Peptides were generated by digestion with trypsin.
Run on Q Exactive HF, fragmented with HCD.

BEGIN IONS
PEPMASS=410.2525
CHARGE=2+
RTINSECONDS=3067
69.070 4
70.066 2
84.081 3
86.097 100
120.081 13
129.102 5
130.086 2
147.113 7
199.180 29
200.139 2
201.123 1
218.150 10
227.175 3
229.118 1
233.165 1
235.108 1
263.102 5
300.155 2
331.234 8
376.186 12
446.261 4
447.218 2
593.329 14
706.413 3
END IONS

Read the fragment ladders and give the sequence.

The 2+ precursor ion, m/z 410.2525, has neutral mass 818.490 Da.

y series from the C-terminal end, starting value H2O + H+ (19.018):
y1 147.113: +128.095 = K
y2 218.150: +71.037 = A
y3 331.234: +113.084 = L/I
y4 446.261: +115.027 = D
y5 593.329: +147.068 = F
y6 706.413: +113.084 = L/I
End of the y ladder to MH+: 113.08 = L/I

matched_peptide = IIFDLAK; calculated_mass = 818.490 Da. Caveat: nothing in these steps tells L from I.

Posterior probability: 99%
Assigned peaks: 86.097 = immonium L/I, 199.180 = a2, 593.329 = y5, 120.081 = immonium F, 376.186 = int(IFD), 218.150 = y2, 331.234 = y3, 147.113 = y1, 263.102 = int(FD), 129.102 = y1-H2O, 446.261 = y4, 227.175 = b2, 706.413 = y6, 84.081 = immonium K-NH3, 130.086 = y1-NH3, 200.139 = y2-H2O, 300.155 = int(DLA), 229.118 = int(DL), 235.108 = int(FD-CO), 201.123 = y2-NH3